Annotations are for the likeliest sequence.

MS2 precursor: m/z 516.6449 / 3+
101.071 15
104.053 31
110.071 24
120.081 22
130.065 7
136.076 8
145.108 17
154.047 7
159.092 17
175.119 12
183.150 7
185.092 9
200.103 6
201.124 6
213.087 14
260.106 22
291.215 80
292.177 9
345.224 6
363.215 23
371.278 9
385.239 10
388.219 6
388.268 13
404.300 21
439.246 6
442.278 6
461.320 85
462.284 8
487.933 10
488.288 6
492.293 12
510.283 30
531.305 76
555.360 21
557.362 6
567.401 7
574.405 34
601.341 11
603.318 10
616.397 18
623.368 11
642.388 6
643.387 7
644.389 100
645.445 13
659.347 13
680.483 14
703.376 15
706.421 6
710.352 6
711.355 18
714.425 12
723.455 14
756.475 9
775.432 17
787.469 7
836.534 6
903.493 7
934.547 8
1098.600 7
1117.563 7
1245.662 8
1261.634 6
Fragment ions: 291.215 y1, 404.300 y2, 461.320 y3, 574.405 y4, 645.445 y5, 292.177 b1, 363.215 b2, 531.305 b4, 644.389 b5, 775.432 b6, 903.493 b7, 756.475 y6-NH3, 616.397 a5, 200.103 internal-QA, 260.106 internal-MQ, 101.071 Q immonium, 104.053 M immonium, 120.081 F immonium, 145.108 intact tag
Ranked matches:
#1 (+144.10)-FAPAIMQALGIK(+144.10) [0.99]
Modifications: an iTRAQ 4-plex tag on the N-terminus and an iTRAQ 4-plex tag on K12
Formula: C67[13C]6H122N16[15N]2O16S
Theoretical neutral mass: 1546.9149 Da
Error: -1.3 ppm
Intensity explained: 57%
Bonds covered: 10 of 11
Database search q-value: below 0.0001
Measured neutral mass: 1546.913 Da
Order not shown by the fragments: P3-A4

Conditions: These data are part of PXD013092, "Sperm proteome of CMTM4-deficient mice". Taxon: Mus musculus. The sample was digested using trypsin. Acquired on Q Exactive.